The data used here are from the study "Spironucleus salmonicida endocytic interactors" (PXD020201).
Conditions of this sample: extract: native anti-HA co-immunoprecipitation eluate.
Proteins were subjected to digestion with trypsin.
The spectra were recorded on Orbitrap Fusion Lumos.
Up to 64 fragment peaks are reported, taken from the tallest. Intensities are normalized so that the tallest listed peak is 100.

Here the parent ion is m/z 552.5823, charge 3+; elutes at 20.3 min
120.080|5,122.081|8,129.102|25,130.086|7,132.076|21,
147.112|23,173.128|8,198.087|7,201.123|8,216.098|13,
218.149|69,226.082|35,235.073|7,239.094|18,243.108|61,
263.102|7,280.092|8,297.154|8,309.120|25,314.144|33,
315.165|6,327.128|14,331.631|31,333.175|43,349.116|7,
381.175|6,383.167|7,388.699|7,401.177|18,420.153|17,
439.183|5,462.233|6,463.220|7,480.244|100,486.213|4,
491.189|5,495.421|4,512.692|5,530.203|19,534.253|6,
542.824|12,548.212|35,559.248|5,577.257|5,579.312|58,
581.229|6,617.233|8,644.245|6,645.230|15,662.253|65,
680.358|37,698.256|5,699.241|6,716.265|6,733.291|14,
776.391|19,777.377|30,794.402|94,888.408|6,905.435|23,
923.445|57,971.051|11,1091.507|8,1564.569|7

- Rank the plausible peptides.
  NQASM(+15.99)NAENTVFDAK - secure

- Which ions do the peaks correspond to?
  y4 at 480.244, y7 at 794.402, y2 at 218.149, b6 at 662.253, b2 at 243.108, y5 at 579.312, y8 at 923.445, y3 at 333.175, y6 at 680.358, b2-NH3 at 226.082, b5 at 548.212, b3 at 314.144, y7-NH3 at 777.377, y1-H2O at 129.102, y1 at 147.112, y8-H2O at 905.435, b5-H2O at 530.203, y7-H2O at 776.391, b4 at 401.177, int(ASM(+15.99)N) at 420.153, b6-NH3 at 645.230, b7 at 733.291, int(NT) at 216.098, y2-NH3 at 201.123, y10-NH3 at 1091.507, int(SM(+15.99)) at 235.073, b4-H2O at 383.167, int(FD) at 263.102, y7-H2O^2 at 388.699, int(NT-H2O) at 198.087, int(SM(+15.99)N) at 349.116, y1-NH3 at 130.086, y4-NH3 at 463.220, b7-NH3 at 716.265, b6-H2O at 644.245, y3-H2O at 315.165, y4-H2O at 462.233, imm F at 120.080